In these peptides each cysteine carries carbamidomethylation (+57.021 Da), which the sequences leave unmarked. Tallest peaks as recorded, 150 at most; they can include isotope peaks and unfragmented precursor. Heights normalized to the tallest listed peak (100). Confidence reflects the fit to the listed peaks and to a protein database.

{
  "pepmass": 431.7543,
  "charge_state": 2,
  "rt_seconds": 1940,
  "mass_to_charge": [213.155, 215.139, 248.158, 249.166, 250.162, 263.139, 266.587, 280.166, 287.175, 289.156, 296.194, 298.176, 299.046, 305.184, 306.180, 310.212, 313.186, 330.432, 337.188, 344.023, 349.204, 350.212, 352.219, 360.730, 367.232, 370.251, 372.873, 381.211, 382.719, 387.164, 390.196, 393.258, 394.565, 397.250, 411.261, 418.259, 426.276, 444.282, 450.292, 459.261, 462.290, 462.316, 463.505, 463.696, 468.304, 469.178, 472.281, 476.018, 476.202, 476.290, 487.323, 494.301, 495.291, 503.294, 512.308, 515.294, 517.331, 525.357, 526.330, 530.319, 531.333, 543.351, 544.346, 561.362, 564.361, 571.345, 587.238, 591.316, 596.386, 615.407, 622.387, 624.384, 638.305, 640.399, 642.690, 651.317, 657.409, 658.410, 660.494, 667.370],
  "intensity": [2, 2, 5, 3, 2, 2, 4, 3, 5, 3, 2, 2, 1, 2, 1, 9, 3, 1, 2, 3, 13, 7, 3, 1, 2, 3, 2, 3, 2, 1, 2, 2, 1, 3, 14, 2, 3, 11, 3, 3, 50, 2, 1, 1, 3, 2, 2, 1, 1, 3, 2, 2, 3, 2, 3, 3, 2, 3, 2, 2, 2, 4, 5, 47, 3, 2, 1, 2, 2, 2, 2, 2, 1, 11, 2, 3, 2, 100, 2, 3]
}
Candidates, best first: {"GFPVLTTK": "99%"}
Modifications: none; Chemical formula: C41H67N9O11; Error: -2.3 ppm; Intensity explained: 64%; From protein: Thymidylate synthase (thyA, Q9A6H0); Position in protein: 57-64; Observed mass: 861.494 Da; Residues whose order the peaks leave open: G1-F2, T7-K8
What each peak is:
658.41 → y6
462.29 → y4
561.36 → y5
411.26 → PVLT internal
349.20 → y3
444.28 → y4-H2O
640.40 → y6-H2O
310.21 → PVL internal
248.16 → y2
543.35 → y5-H2O
512.31 → PVLTT internal
215.14 → LT internal

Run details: The sample was prepared from Caulobacter vibrioides NA1000. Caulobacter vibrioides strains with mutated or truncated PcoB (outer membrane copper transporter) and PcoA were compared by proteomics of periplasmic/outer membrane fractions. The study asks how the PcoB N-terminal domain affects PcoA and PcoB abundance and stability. The digestion used trypsin. These spectra were measured on timsTOF Pro.